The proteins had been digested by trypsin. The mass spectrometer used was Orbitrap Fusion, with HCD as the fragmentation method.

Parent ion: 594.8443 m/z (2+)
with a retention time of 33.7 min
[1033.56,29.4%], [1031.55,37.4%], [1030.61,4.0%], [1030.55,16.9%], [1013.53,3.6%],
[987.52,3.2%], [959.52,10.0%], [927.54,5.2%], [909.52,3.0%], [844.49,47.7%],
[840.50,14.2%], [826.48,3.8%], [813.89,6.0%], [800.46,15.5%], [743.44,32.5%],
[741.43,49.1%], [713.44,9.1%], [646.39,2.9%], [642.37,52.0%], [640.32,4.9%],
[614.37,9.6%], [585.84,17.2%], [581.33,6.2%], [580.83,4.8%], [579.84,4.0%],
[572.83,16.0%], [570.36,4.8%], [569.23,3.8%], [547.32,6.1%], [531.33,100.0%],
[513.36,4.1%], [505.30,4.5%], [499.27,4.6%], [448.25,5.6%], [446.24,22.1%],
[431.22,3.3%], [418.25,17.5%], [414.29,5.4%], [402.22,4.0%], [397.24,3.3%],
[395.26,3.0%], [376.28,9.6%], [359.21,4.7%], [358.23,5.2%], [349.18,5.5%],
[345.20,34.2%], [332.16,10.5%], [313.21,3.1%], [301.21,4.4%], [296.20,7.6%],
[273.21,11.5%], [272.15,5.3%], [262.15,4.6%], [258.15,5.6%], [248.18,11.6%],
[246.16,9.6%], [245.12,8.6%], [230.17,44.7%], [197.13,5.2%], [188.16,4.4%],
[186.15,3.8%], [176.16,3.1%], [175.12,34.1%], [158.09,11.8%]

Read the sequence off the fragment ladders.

Converting the precursor at m/z 594.8443 (2+) to neutral mass gives 1187.674 Da.

y ions: C-terminus first, starting mass water plus a proton (19.018):
y1 175.12: +156.10 = R
y2 262.15: +87.03 = S
y3 349.18: +87.03 = S
y4 448.25: +99.07 = V
y5 547.32: +99.07 = V
y6 646.39: +99.07 = V
y7 743.44: +97.05 = P
y8 844.49: +101.05 = T
Gap from the last y ion to MH+: 344.19 = D with the terminal +229.16

Reading the b ions from the N-terminus, with a proton (1.007) as the start:
b1 345.20: +344.19 = D with the terminal +229.16
b2 446.24: +101.04 = T
b4 642.37: +196.13 = a gap that fits P + V (order open)
b5 741.43: +99.06 = V
b6 840.50: +99.07 = V
b7 927.54: +87.04 = S
The whole peptide (MH+ - H2O) lies 243.13 above the last b ion, matching a gap that fits R + S (order open)

Answer: the peptide is (+229.16)-DTPVVVSSR, with calculated mass 1187.671 Da.

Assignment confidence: secure, 99%
Interpreted peaks: 158.09: y1-NH3, 175.12: y1, 197.13: int. PV, 230.17: whole tag, 245.12: y2-NH3, 262.15: y2, 296.20: int. PVV, 332.16: y3-NH3, 345.20: b1, 349.18: y3, 395.26: int. PVVV, 397.24: int. TPVV, 418.25: a2, 431.22: y4-NH3, 446.24: b2, 448.25: y4, 547.32: y5, 585.84: prec-H2O^2, 614.37: a4, 642.37: b4, 646.39: y6, 713.44: a5, 741.43: b5, 743.44: y7, 826.48: y8-H2O, 840.50: b6, 844.49: y8, 909.52: b7-H2O, 927.54: b7